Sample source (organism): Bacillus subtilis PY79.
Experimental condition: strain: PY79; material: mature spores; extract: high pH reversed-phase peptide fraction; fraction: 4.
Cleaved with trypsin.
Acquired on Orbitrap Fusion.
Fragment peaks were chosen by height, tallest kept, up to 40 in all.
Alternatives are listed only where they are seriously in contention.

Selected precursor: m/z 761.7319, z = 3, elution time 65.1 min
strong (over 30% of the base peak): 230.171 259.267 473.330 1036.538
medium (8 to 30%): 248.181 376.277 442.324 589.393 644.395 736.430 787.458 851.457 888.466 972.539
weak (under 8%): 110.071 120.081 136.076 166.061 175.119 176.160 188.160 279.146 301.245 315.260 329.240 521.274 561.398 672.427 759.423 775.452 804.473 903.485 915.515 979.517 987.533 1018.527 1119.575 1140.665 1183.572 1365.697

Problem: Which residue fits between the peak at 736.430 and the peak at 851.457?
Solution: A gap of 115.027 fits aspartate (D), residue mass 115.027.

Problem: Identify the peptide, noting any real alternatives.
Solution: (+229.16)-VLFM(+15.99)DQGM(+15.99)IVEDGNPK(+229.16), probability 0.99

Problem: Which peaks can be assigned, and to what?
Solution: 120.081 = immonium F, 230.171 = tag ion, 301.245 = a1, 329.240 = b1, 376.277 = y1, 442.324 = b2, 473.330 = y2, 561.398 = a3, 589.393 = b3, 644.395 = y4, 672.427 = b4-CH4SO, 736.430 = b4, 759.423 = y5, 787.458 = b5-CH4SO, 851.457 = b5, 888.466 = y6, 915.515 = b6-CH4SO, 972.539 = b7-CH4SO, 979.517 = b6, 987.533 = y7, 1018.527 = b7-H2O, 1036.538 = b7, 1119.575 = b8-CH4SO, 1183.572 = b8

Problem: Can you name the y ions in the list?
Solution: y1, y2, y4, y5, y6 and y7.